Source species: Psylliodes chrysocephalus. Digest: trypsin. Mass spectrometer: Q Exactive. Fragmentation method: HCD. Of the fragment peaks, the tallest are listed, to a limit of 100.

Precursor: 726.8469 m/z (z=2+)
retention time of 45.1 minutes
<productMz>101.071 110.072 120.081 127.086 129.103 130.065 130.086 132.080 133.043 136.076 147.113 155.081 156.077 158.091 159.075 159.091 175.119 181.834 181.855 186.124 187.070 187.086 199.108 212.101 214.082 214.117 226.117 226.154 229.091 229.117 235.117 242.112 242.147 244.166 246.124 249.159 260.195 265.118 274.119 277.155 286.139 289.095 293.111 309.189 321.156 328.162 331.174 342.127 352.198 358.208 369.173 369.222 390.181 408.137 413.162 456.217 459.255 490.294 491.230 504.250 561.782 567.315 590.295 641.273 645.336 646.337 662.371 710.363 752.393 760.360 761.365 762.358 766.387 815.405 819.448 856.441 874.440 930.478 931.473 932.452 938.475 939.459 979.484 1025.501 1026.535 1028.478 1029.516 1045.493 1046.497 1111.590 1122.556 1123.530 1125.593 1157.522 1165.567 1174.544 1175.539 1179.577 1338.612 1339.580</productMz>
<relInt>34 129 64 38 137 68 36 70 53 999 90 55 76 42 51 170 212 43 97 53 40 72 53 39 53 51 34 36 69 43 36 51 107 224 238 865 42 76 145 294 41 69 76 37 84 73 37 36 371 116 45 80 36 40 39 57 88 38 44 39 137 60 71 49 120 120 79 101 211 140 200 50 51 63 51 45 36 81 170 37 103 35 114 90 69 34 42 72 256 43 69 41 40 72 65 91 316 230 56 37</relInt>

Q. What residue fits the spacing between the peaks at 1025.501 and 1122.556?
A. With a residue mass of 97.053, proline (P) matches the gap of 97.055.

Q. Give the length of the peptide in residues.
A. 13 residues.

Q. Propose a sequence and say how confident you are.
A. SWGPSWGQSGYIK
Estimated confidence: confident

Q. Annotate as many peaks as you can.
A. y1 (147.113); y2 (260.195); y5 (567.315); y7 (752.393); y8 (938.475); y9 (1025.501); y10 (1122.556); y10++ (561.782); y11 (1179.577); y11++ (590.295); b2 (274.119); y1-H2O (129.103); y1-NH3 (130.086); y9-H2O++ (504.250); a2 (246.124); int(GPS) (242.112); imm. Q (101.071); imm. Y (136.076); imm. W (159.091)